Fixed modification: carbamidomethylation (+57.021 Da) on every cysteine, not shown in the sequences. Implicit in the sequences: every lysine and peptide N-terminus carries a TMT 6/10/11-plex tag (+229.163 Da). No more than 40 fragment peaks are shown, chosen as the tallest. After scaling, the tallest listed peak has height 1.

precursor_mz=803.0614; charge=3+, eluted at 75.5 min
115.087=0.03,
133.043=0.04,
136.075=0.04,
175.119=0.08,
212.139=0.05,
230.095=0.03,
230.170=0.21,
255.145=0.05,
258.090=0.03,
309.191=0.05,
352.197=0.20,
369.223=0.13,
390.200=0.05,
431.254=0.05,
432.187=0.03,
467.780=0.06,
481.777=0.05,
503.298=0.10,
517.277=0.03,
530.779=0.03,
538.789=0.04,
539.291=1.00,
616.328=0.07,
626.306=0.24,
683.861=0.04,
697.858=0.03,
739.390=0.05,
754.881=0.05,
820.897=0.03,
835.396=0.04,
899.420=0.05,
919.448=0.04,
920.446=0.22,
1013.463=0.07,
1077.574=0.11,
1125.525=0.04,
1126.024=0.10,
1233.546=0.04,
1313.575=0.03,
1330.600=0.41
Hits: {"CKNTDPGYNCLPCPPR": "confident"}
Mods: only the fixed ones
Error: -1.0 ppm
Taxon: Mus musculus
Precursor neutral mass: 2406.162 Da
Identified fragments:
mz,ion
133.043,imm(C(cam))
136.075,imm(Y)
175.119,y1
230.095,internal PC-CO
230.170,intact tag
255.145,y2-NH3
258.090,internal PC
352.197,y3-NH3
369.223,y3
390.200,b1
431.254,b3++
432.187,internal PGYN
481.777,b4++
530.779,b5-NH3++
539.291,b5++
616.328,b7++
626.306,y5
697.858,b8++
739.390,y6
754.881,b9++
899.420,y7
1013.463,y8
1077.574,b5
1233.546,y10
1313.575,y11-NH3
1330.600,y11

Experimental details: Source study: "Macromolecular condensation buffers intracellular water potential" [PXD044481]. Sample organism: Mus musculus. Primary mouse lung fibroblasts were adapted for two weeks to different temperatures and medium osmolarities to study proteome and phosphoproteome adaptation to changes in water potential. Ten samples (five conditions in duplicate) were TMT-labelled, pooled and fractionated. Recorded for this sample: material: primary lung fibroblasts; tmt channels: control, hypoosmotic, hyperosmotic, low temperature, high temperature (duplicates) mixed in one run. Peptides were produced with trypsin as the protease. The fragmentation method was HCD, and the measurements were made on Q Exactive.